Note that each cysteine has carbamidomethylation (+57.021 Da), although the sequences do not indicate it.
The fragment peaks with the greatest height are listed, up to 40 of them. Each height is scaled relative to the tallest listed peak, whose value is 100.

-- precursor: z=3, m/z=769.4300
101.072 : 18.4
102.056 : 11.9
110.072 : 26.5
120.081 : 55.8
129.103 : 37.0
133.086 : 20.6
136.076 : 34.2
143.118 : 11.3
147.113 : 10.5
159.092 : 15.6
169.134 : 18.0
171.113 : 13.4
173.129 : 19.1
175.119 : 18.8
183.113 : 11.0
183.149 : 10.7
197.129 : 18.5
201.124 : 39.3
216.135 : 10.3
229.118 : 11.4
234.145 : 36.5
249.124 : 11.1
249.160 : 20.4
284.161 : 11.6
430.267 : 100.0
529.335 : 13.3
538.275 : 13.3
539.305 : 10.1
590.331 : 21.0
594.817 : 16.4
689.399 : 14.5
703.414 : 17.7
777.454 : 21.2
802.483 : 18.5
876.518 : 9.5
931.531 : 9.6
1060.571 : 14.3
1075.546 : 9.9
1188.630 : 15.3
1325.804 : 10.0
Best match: LPLEHLVEEQVAAVTFVPVSK isolated at M+1 [strong, 90%]
Calculated mass: 2304.2729 Da | Intensity explained: 81% | Neutral mass: 2305.268 Da (M+1 peak)
Peak identities:
147.113 y1+
234.145 y2+
430.267 y4+
529.335 y5+
777.454 y7+
876.518 y8+
590.331 b5+
703.414 b6+
802.483 b7+
931.531 b8+
1060.571 b9+
1188.630 b10+
594.817 b10++
129.103 y1-H2O+
216.135 y2-H2O+
183.149 a2+
143.118 int VA-CO
169.134 int VP-CO
171.113 int VA
173.129 int VT-CO
183.113 int VT-H2O
197.129 int VP
201.124 int VT
229.118 int VE
249.124 int TF
284.161 int PVS
689.399 int PLEHLV
101.072 Q immonium
102.056 E immonium
110.072 H immonium
120.081 F immonium

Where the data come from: The sample was prepared from Homo sapiens. Conditions of this sample: material: peripheral blood mononuclear cells; treatment: untreated control; extract: cytoplasmic proteins; method: LC-MS/MS, Q Exactive. Proteolysis was carried out with trypsin. Peptide fragmentation: HCD.